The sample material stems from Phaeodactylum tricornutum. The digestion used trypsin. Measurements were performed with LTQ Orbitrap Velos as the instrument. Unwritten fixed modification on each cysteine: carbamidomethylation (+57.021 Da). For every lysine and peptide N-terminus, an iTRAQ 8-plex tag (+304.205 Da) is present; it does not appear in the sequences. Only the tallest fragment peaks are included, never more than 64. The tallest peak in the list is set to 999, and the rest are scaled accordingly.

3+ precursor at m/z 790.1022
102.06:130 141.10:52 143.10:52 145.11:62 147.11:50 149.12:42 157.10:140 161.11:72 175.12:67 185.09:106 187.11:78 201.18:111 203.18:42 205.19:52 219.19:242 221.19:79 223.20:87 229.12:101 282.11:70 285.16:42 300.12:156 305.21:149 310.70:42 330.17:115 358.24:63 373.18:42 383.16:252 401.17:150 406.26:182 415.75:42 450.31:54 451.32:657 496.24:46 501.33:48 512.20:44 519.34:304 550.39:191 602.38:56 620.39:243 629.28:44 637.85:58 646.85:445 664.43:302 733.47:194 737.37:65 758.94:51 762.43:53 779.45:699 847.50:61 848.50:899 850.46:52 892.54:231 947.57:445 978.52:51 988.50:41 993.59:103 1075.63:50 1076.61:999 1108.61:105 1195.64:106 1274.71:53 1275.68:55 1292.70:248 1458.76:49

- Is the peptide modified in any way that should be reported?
  No.

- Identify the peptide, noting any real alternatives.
  1. TITLDVEPSDTIDNVK	near certain

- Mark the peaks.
  b7	1076.61
b5	848.50
y4	779.45
y1	451.32
y9^2	646.85
b6	947.57
b2	519.34
y3	664.43
y9	1292.70
b3	620.39
y5	892.54
b4	733.47
y2	550.39
b1	406.26
int PSD	300.12
int PSDT	401.17
intact tag	305.21
int PS-28	157.10
imm E	102.06
int TLD	330.17
int PS	185.09
y8	1195.64
y7	1108.61
y6	993.59
int LD	229.12
int PSD-18	282.11
y9-18^2	637.85
b3-18	602.38
y4-17	762.43
b11-18	1458.76
b2-18	501.33